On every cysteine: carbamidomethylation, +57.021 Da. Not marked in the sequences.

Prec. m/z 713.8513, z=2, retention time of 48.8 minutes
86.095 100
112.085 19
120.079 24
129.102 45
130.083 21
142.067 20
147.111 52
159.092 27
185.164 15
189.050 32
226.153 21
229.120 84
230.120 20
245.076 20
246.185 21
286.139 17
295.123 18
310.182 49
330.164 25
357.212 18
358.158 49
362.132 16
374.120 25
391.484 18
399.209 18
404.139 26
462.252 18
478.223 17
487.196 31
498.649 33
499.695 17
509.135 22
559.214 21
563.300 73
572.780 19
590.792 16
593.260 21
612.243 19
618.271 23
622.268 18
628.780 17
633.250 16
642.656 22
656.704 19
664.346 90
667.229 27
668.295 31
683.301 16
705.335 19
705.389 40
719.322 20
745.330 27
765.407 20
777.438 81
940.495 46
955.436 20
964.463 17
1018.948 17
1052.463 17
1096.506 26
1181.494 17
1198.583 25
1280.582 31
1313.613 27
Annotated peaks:
ion	m/z
y1	147.11
y2	246.19
y4	462.25
y5	563.30
y6	664.35
y7	777.44
y8	940.50
y10	1198.58
y11	1313.61
b2	229.12
b3	358.16
b4	487.20
b9	1052.46
b10	1181.49
b11	1280.58
y1-H2O	129.10
y3-H2O	357.21
y10-H2O++	590.79
b6-H2O	745.33
a3	330.16
precursor-NH3++	705.34
int(DE)	245.08
immonium L/I	86.10
ID: LDEEYLTTSEVK (99%)
Mods: none; Calculated mass: 1425.6875 Da; Precursor error: +0.4 ppm; Intensity explained: 51%; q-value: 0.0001; Species: Haloferax mediterranei; Precursor neutral mass: 1425.688 Da; Stretches of unproven order: none

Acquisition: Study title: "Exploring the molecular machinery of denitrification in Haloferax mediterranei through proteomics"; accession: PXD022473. In terms of species, the sample is from Haloferax mediterranei ATCC 33500. Conditions of this sample: strain: R-4 (ATCC 33500); material: membrane fraction (detergent micelles); genotype: wild type; treatment: anaerobic with 50 mM nitrate (denitrifying); time: 6 days anaerobic incubation; medium: 20% salt water with 0.5% yeast extract; extract: Triton X-100 solubilised membrane proteins; method: reversed-phase peptide LC, positive ESI QTOF, Auto MS/MS. The sample was digested using trypsin. Method used for fragmentation: CID.